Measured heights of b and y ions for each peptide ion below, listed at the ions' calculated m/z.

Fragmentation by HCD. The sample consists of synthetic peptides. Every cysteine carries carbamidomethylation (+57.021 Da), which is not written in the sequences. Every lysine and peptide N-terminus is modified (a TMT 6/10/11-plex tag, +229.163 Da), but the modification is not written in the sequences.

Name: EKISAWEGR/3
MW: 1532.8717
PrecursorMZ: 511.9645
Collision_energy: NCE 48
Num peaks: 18
175.119 490 y1
232.140 999 y2
358.739 210 b2^2
359.213 250 b1
361.183 80 y3
415.281 170 b3^2
458.797 589 b4^2
494.316 190 b5^2
547.262 90 y4
587.355 50 b6^2
588.340 40 y8^2
618.299 90 y5
651.877 10 b7^2
705.331 160 y6
716.471 30 b2
818.416 70 y7
916.587 30 b4
987.624 20 b5

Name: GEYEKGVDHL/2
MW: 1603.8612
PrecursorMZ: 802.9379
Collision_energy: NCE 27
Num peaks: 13
269.161 90 y2
384.188 20 y3
416.234 40 b2
533.303 10 b5^2
540.278 20 y5
611.348 30 b7^2
668.861 999 b8^2
708.340 40 b4
737.391 260 b9^2
897.536 30 y6
1189.641 20 y8
1221.688 10 b7
1336.715 50 b8

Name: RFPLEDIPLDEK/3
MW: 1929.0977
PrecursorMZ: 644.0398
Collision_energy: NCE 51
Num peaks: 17
193.639 370 b1^2
267.173 100 b2^2
315.700 190 b3^2
372.242 160 b4^2
376.276 579 y1
386.271 539 b1
436.763 519 b5^2
494.277 999 b6^2
505.318 689 y2
533.340 90 b2
620.345 460 y3
733.429 250 y4
743.477 80 b4
830.482 160 y5
872.519 190 b5
943.566 10 y6
987.546 410 b6

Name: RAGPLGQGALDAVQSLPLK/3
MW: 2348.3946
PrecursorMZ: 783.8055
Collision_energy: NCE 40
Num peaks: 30
293.710 60 y3^2
376.276 330 y1
386.271 30 b1
391.248 10 b6^2
455.277 50 b7^2
483.788 120 b8^2
489.360 130 y2
514.330 10 b3
519.306 160 b9^2
575.848 70 b10^2
586.413 759 y3
633.362 999 b11^2
668.880 320 b12^2
699.497 80 y4
718.415 100 b13^2
724.467 20 b5
781.488 20 b6
782.444 90 b14^2
786.529 110 y5
825.960 20 b15^2
909.547 20 b7
914.587 60 y6
966.568 20 b8
1013.656 20 y7
1037.605 40 b9
1084.693 10 y8
1150.689 20 b10
1265.716 180 b11
1336.753 60 b12
1435.822 30 b13

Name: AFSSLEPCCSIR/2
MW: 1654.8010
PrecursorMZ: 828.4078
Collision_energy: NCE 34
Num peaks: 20
175.119 450 y1
288.203 70 y2
301.207 589 b1
375.235 70 y3
448.276 290 b2
535.308 170 b3
622.340 290 b4
695.296 10 y5
735.424 300 b5
792.349 989 y6
864.466 999 b6
921.392 100 y7
961.519 20 b7
1034.476 70 y8
1121.508 120 y9
1208.540 160 y10
1281.581 20 b9
1355.608 150 y11
1368.613 20 b10
1481.697 30 b11

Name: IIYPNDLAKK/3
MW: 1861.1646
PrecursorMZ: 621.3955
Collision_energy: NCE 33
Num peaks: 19
343.254 370 b1
367.270 40 y2^2
376.276 120 y1
402.789 70 y3^2
456.338 310 b2
459.331 999 y4^2
516.845 60 y5^2
573.866 20 y6^2
619.402 320 b3
622.392 749 y7^2
703.924 390 y8^2
733.534 50 y2
743.955 80 b9^2
760.466 430 y9^2
804.571 60 y3
917.655 20 y4
945.524 260 b6
1129.646 10 b8
1243.777 50 y7

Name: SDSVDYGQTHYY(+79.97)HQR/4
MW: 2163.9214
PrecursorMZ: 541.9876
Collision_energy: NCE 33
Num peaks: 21
175.119 70 y1
303.178 40 y2
317.202 20 b1
423.668 10 y5^2
432.229 200 b2
440.236 50 y3
478.198 50 y10^3
492.198 140 y6^2
516.540 10 y11^3
519.261 999 b3
542.722 190 y7^2
606.751 10 y8^2
618.330 190 b4
635.262 599 y9^2
683.266 90 y4
716.793 430 y10^2
733.357 280 b5
774.307 529 y11^2
846.329 140 y5
983.388 60 y6
1084.436 30 y7

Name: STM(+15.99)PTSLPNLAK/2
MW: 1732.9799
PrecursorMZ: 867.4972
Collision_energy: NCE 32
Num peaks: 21
317.202 190 b1
376.276 410 y1
418.250 240 b2
447.313 240 y2
560.397 90 y3
565.285 270 b3
585.358 20 y9^2
674.440 40 y4
763.386 40 b5
771.493 999 y5
850.418 100 b6
884.577 120 y6
963.502 170 b7
971.609 120 y7
1072.656 30 y8
1169.709 300 y9
1174.598 20 b9
1287.682 20 b10
1316.745 10 y10
1358.719 30 b11
1417.792 10 y11

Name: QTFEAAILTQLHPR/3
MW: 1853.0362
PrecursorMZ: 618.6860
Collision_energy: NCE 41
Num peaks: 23
120.081 200 Imm-F
175.119 220 y1
205.119 30 y3^2
272.172 500 y2
358.229 180 b1
376.214 30 y6^2
409.231 210 y3
432.756 10 y7^2
459.276 360 b2
522.315 250 y4
606.345 300 b3
650.373 230 y5
735.387 989 b4
751.421 649 y6
806.425 929 b5
864.505 519 y7
877.462 999 b6
977.589 130 y8
990.546 190 b7
1048.626 60 y9
1103.630 30 b8
1119.663 30 y10
1204.677 10 b9

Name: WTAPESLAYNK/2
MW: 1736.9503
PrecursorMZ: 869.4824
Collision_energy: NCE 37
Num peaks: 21
376.276 470 y1
416.250 819 b1
490.319 569 y2
517.297 999 b2
575.819 20 y8^2
588.334 789 b3
653.382 529 y3
685.387 20 b4
724.419 440 y4
814.430 170 b5
837.503 130 y5
901.462 240 b6
924.535 230 y6
1014.546 160 b7
1053.578 50 y7
1085.583 160 b8
1150.631 569 y8
1221.668 170 y9
1248.646 50 b9
1322.715 150 y10
1362.689 40 b10

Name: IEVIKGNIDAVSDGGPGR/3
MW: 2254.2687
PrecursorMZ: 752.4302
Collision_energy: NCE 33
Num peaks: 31
175.119 60 y1
329.193 20 y3
343.254 140 b1
386.215 20 y4
443.236 999 y5
472.297 130 b2
521.357 150 b5^2
549.868 60 b6^2
558.263 20 y6
571.365 80 b3
606.889 170 b7^2
645.295 60 y7
663.431 160 b8^2
684.449 50 b4
720.945 789 b9^2
744.363 50 y8
756.464 160 b10^2
786.421 90 y14^2
805.998 160 b11^2
815.401 350 y9
842.963 70 y15^2
849.514 40 b12^2
892.497 90 y16^2
907.027 739 b13^2
930.428 70 y10
935.538 30 b14^2
957.018 140 y17^2
964.049 110 b15^2
1041.086 60 b17^2
1043.512 30 y11
1214.576 40 y13